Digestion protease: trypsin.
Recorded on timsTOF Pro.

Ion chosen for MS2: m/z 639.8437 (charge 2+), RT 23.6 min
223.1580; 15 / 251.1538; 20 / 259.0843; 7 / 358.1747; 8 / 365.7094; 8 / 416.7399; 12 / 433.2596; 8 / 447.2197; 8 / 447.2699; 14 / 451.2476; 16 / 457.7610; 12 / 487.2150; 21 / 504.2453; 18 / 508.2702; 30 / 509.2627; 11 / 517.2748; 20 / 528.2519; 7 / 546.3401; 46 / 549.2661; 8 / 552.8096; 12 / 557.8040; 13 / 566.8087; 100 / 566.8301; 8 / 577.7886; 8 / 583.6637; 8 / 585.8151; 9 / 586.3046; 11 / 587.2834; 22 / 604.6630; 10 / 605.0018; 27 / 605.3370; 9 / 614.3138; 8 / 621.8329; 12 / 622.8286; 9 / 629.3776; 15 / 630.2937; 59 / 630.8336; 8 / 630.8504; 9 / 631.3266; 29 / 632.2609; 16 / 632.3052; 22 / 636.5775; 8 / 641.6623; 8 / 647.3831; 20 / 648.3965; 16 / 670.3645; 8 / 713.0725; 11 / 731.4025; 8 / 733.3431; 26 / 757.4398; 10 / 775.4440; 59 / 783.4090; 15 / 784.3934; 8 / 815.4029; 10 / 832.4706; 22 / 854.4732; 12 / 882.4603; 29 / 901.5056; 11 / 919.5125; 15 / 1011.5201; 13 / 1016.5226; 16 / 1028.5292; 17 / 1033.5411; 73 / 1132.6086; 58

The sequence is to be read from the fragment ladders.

Precursor (2+) at m/z 639.8437: neutral mass 1277.673 Da.

y ions, from the C-terminus, starting at water plus a proton (19.018):
y ion 447.2197: +428.2019 = an unassigned stretch
y ion 504.2453: +57.0256 = G
y ion 632.3052: +128.0599 = Q
y ion 733.3431: +101.0379 = T
y ion 1028.5292: +295.1861 = an unassigned stretch
End of the y ladder to MH+: 250.15 = a mass that would fit H + L/I

From the N-terminus, the b series, with one proton (1.007) as its origin:
b2 251.1538: +250.1465 = a mass that would fit H + L/I
b4 447.2699: +196.1161 = a mass that would fit P + V
b5 546.3401: +99.0702 = V
b6 647.3831: +101.0430 = T
b7 775.4440: +128.0609 = Q
b8 832.4706: +57.0266 = G
b9 919.5125: +87.0419 = S
b10 1033.5411: +114.0286 = N
b11 1132.6086: +99.0675 = V
Mass difference, last b ion to MH+ minus H2O: 128.06 = Q

Partial sequence: [250.1465 Da][196.1161 Da]VTQGSNVQ.

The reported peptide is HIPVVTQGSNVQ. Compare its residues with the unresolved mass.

Gap 250.1465 -> HI (250.143)
Gap 196.1161 -> PV (196.121)
Calculated mass 1277.673 Da; observed 1277.673 Da.

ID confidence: firm, 99%
Ions assigned:
223.1580	a2
251.1538	b2
358.1747	GSNV internal
416.7399	b8^2
447.2197	y4
447.2699	b4
451.2476	b9-H2O^2
487.2150	y5-NH3
504.2453	y5
508.2702	b10-H2O^2
517.2748	b10^2
546.3401	b5
557.8040	b11-H2O^2
566.8087	b11^2
629.3776	b6-H2O
630.8336	parent-H2O^2
631.3266	parent-NH3^2
632.3052	y6
647.3831	b6
733.3431	y7
757.4398	b7-H2O
775.4440	b7
815.4029	y8-NH3
832.4706	b8
901.5056	b9-H2O
919.5125	b9
1011.5201	y10-NH3
1016.5226	b10-NH3
1028.5292	y10
1033.5411	b10
1132.6086	b11